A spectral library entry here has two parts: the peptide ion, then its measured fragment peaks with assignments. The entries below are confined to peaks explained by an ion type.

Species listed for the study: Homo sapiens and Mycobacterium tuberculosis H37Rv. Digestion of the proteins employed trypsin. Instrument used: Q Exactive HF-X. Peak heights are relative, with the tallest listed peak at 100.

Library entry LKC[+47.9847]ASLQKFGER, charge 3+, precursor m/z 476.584
1) mz = 964.525; y = 12; assignment = y8
2) mz = 877.492; y = 12; assignment = y7
3) mz = 764.408; y = 41; assignment = y6
4) mz = 657.830; y = 30; assignment = y11++
5) mz = 636.347; y = 80; assignment = y5
6) mz = 551.252; y = 10; assignment = b5
7) mz = 518.284; y = 46; assignment = y9++
8) mz = 508.252; y = 100; assignment = y4
9) mz = 482.765; y = 82; assignment = y8++
10) mz = 474.253; y = 16; assignment = y8-NH3++
11) mz = 473.760; y = 11; assignment = y8-H2O++
12) mz = 439.250; y = 27; assignment = y7++
13) mz = 423.156; y = 9; assignment = int C[+47.9847]ASL
14) mz = 382.708; y = 13; assignment = y6++
15) mz = 374.193; y = 29; assignment = y6-NH3++
16) mz = 373.702; y = 26; assignment = y6-H2O++
17) mz = 361.184; y = 49; assignment = y3
18) mz = 318.677; y = 14; assignment = y5++
19) mz = 310.071; y = 11; assignment = int C[+47.9847]AS
20) mz = 242.187; y = 24; assignment = b2
21) mz = 175.119; y = 69; assignment = y1
22) mz = 120.081; y = 45; assignment = Imm-F
23) mz = 102.056; y = 13; assignment = Imm-E
24) mz = 101.072; y = 27; assignment = Imm-Q
Assignment confidence: 90%